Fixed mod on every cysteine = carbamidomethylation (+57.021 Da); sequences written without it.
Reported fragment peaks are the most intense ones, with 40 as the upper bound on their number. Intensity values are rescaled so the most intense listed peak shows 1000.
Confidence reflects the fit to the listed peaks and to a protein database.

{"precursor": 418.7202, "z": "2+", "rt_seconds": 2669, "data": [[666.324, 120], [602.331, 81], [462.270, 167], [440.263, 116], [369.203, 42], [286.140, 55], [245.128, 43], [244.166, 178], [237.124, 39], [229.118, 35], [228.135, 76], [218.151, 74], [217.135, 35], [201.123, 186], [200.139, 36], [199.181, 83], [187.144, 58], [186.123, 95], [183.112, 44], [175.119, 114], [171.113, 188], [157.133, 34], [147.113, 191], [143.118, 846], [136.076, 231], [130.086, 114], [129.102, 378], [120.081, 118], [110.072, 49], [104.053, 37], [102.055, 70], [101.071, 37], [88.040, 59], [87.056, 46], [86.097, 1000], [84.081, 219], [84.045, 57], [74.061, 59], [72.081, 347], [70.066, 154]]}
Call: GLGM[Oxidation]PFAK [98%]
PTMs: oxidation on M4 | Molecular formula: C38H61N9O10S | Precursor mass error: -0.4 ppm | Explained intensity: 69% | Bonds covered: 5 of 7
Peaks accounted for:
147.113 → y1
218.151 → y2
462.270 → y4
666.324 → y6
171.113 → b2
228.135 → b3
129.102 → y1-18
130.086 → y1-17
201.123 → y2-17
602.331 → y6-64
143.118 → a2
200.139 → a3
217.135 → internal-PF-28
245.128 → internal-PF
70.066 → Imm-P
84.081 → Imm-K-17
86.097 → Imm-L/I
104.053 → Imm-M
120.081 → Imm-F

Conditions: Proteins were subjected to digestion with trypsin.